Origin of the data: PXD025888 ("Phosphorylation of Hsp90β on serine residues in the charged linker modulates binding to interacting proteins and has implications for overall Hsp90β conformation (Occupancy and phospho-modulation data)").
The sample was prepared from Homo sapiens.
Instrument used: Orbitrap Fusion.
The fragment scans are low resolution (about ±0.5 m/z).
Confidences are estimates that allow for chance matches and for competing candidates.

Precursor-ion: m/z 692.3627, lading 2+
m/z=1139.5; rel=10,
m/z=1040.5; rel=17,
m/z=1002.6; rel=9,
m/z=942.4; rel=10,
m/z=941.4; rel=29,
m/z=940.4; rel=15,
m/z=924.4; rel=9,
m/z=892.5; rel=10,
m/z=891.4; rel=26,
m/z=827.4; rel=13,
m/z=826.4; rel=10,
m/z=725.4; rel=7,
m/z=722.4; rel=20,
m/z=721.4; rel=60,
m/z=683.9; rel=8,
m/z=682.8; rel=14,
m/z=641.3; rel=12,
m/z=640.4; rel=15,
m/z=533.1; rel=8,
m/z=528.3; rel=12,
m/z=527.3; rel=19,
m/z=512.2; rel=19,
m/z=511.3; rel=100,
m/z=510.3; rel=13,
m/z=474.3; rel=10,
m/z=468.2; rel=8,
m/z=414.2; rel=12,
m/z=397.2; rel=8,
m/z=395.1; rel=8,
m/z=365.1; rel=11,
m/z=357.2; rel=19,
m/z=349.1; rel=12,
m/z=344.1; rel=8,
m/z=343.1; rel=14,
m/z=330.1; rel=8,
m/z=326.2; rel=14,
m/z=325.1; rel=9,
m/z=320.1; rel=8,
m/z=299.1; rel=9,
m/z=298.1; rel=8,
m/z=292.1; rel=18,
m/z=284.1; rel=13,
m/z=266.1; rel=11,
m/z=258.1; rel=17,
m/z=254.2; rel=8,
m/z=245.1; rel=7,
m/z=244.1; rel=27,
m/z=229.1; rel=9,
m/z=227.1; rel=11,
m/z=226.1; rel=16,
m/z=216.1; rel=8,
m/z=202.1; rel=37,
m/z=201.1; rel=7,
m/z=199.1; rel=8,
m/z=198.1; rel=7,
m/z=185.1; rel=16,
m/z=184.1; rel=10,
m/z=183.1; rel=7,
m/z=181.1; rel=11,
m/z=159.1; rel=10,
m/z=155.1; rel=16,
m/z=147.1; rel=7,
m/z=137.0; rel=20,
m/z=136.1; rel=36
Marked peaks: 155.1 = y1, 254.2 = y2, 414.2 = y3, 511.3 = y4, 721.4 = y6, 891.4 = y8, 510.3 = y9++, 202.1 = b2, 365.1 = b3, 397.2 = y3-NH3, 1002.6 = y9-NH3, 184.1 = b2-H2O, 185.1 = b2-NH3, 533.1 = b5-NH3, 136.1 = immonium Y, 512.2 = y4 iso1, 722.4 = y6 iso1, 892.5 = y8 iso1
Top candidate: SNYQGLPLPC[Carbamidomethyl]VK[Label:13C(6)15N(2)]
Estimated confidence: very high, 99%
PTMs: carbamidomethylation on C10 and a heavy SILAC label on K12
Elemental formula: C55[13C]6H98N14[15N]2O18S
Precursor error: +0.1 ppm
Intensity explained: 43%
Backbone bonds with an ion: 8 of 11
Species: Homo sapiens
Neutral mass: 1382.711 Da
Order not shown by the fragments: S1-N2, G5-L6, P7-L8